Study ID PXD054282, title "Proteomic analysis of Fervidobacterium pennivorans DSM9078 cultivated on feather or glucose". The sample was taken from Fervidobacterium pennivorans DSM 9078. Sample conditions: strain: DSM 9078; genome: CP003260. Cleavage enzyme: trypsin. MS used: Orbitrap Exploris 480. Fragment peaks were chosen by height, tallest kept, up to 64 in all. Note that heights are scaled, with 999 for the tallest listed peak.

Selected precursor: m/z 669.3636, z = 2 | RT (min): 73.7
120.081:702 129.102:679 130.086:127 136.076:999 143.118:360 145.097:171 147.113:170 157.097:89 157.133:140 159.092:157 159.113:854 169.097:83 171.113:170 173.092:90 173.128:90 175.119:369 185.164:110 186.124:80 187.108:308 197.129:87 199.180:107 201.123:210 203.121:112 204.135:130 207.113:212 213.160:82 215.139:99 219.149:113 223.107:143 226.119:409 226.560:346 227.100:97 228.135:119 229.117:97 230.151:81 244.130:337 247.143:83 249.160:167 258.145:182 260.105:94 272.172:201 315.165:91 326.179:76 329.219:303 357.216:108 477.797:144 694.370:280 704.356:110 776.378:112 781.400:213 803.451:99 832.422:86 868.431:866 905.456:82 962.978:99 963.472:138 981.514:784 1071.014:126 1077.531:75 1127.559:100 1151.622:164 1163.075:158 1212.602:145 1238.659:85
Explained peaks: imm. F = 120.081, internal GI-CO = 143.118, a2 = 159.113, b2-H2O = 169.097, internal GI = 171.113, internal IS-CO = 173.128, y1 = 175.119, b2 = 187.108, internal IS = 201.123, b3-H2O = 226.119, b3 = 244.130, internal SGI = 258.145, a4 = 329.219, b4 = 357.216, y5 = 694.370, y6 = 781.400, y7 = 868.431, y8 = 981.514, y10 = 1151.622, y11 = 1238.659
Best candidate: VSGIISSPQFFR
Estimated confidence: 0.99
Close rivals: none
Chemical formula: C62H96N16O17
Calculated monoisotopic mass: 1336.7139 Da
Intensity explained: 50%
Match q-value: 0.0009
Protein match: DNA mismatch repair protein MutL (mutL, H9UEL6)
Stretches of unproven order: P8-F11